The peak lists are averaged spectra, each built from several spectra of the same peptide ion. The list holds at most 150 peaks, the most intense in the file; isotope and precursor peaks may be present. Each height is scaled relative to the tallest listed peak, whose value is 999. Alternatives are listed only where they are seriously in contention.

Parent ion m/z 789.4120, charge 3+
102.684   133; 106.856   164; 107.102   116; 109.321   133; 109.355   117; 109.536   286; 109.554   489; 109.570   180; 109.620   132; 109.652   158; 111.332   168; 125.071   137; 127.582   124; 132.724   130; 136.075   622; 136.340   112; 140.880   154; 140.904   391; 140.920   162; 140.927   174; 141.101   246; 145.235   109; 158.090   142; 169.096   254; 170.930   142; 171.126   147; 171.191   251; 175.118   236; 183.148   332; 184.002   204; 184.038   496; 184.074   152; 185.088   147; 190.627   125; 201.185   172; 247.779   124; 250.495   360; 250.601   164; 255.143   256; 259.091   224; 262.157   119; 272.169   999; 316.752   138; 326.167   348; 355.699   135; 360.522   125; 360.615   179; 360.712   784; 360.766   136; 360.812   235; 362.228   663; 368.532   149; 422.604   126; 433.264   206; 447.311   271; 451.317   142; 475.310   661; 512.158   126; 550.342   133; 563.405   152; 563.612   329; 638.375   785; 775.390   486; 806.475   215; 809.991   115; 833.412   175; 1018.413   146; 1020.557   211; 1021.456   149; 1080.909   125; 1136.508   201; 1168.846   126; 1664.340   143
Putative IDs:
- (+304.21)-GIYPAVDPLDSTSTMLQ(+0.98)PR | 0.99
Matched intensity: 33%
Bond coverage: 9 of 18
Protein: ATP synthase subunit beta, chloroplastic (atpB, P19366)
Protein positions: 360-378
Taxon: Arabidopsis thaliana
Stretches of unproven order: P4-A5, V6-D7, P8-L9, D10-T12, S13-Q17
Matched peaks: 175.118 = y1 +R; 272.169 = y2 +P; 833.412 = y7; 1136.508 = y10 +DST; 362.228 = b1 +(+304.21)-G; 475.310 = b2 +I; 638.375 = b3 +Y; 806.475 = b5 +PA; 1020.557 = b7 +VD; 158.090 = y1-17; 255.143 = y2-17; 447.311 = a2; 326.167 = int DPL; 136.075 = imm(Y)

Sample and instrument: The sample was obtained from Arabidopsis thaliana. Method used for fragmentation: HCD.